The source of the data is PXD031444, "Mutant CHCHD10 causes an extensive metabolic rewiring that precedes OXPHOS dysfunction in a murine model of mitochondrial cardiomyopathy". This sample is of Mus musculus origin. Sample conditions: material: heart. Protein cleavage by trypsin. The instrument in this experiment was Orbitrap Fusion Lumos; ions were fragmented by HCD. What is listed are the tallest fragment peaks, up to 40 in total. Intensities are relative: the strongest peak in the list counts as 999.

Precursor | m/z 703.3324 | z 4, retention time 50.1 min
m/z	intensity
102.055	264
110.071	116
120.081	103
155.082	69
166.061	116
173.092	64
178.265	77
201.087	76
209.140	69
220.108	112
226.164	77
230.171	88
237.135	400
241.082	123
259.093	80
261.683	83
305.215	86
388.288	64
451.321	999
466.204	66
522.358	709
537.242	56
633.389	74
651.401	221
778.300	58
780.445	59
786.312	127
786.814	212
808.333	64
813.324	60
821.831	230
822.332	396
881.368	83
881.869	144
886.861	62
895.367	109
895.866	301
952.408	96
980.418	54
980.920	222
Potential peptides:
- VHNDAQNFDYDHDAFLGAEEAK[TMTpro] | confident
Chemical formula: C117[13C]7H177N31[15N]2O42
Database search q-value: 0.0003
Taxon: Mus musculus
Identified fragments: 102.06 = Imm-E, 110.07 = Imm-H, 120.08 = Imm-F, 173.09 = internal-AE-CO, 201.09 = internal-AE, 209.14 = a2, 226.16 = y1++, 237.14 = b2, 241.08 = internal-EE-H2O, 259.09 = internal-EE, 261.68 = y2++, 305.22 = tag ion, 451.32 = y1, 466.20 = b4, 522.36 = y2, 537.24 = b5, 633.39 = y3-H2O, 651.40 = y3, 780.45 = y4, 786.31 = b13++, 786.81 = b13++ isotope, 813.32 = b14-NH3++, 821.83 = b14++, 822.33 = b14++ isotope, 895.37 = b15++, 980.42 = b17++